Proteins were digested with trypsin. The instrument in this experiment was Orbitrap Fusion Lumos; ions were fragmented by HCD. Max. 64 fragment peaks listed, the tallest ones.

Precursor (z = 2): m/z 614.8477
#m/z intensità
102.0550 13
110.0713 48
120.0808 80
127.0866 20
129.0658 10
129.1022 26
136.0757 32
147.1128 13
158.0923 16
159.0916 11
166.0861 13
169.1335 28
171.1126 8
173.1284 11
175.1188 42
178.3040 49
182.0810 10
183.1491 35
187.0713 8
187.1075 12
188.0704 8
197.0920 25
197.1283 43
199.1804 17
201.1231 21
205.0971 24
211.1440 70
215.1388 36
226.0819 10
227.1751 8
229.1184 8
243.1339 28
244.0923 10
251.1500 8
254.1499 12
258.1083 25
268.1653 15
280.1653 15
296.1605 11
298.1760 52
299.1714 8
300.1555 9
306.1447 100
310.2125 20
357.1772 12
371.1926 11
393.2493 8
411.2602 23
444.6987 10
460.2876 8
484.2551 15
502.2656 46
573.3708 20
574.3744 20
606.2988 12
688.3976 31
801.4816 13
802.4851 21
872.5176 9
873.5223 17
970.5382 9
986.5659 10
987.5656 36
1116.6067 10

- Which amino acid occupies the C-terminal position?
  Residue: arginine (R).

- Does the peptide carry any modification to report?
  Modifications to report: none.

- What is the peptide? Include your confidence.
    LENAIDLTAIR 99%

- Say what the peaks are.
  y1 175.1188
a2 215.1388
y6 688.3976
b2 243.1339
y5 573.3708
y1-NH3 158.0923
immonium E 102.0550
y7 801.4816
b3 357.1772
y9 986.5659
y8 872.5176
y4 460.2876

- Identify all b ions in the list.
  b2 and b3.